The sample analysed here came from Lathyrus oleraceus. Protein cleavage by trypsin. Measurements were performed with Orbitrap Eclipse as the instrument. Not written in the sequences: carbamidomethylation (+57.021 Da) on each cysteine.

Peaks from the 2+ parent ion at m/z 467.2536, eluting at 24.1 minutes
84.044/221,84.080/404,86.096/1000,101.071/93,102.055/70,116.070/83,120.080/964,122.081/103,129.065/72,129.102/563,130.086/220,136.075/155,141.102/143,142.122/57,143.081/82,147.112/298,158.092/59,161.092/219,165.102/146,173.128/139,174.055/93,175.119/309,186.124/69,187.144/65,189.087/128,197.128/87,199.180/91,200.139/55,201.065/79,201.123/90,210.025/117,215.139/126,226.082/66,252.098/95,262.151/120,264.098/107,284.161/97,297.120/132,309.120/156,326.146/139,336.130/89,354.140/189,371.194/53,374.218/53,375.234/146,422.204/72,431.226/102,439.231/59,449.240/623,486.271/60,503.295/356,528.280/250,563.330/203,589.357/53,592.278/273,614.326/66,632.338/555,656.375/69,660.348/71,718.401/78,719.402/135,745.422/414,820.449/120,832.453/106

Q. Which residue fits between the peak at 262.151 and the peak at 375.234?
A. Difference 113.083, in line with leucine or isoleucine (L/I) (residue mass 113.084).

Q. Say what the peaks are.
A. 84.044 = immonium E-H2O | 86.096 = immonium L/I | 101.071 = immonium Q | 102.055 = immonium E | 158.092 = y1-NH3+ | 161.092 = a2+ | 175.119 = y1+ | 189.087 = b2+ | 262.151 = y2+ | 284.161 = b3-H2O+ | 371.194 = int LEQ | 375.234 = y3+ | 486.271 = y4-NH3+ | 503.295 = y4+ | 614.326 = y5-H2O+ | 632.338 = y5+ | 745.422 = y6+ | 832.453 = y7+

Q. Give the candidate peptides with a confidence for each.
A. TSLEQISR (99%)

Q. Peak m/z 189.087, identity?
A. The peak at m/z 189.087 is b2+: the first 2 residues (TS), charge 1+.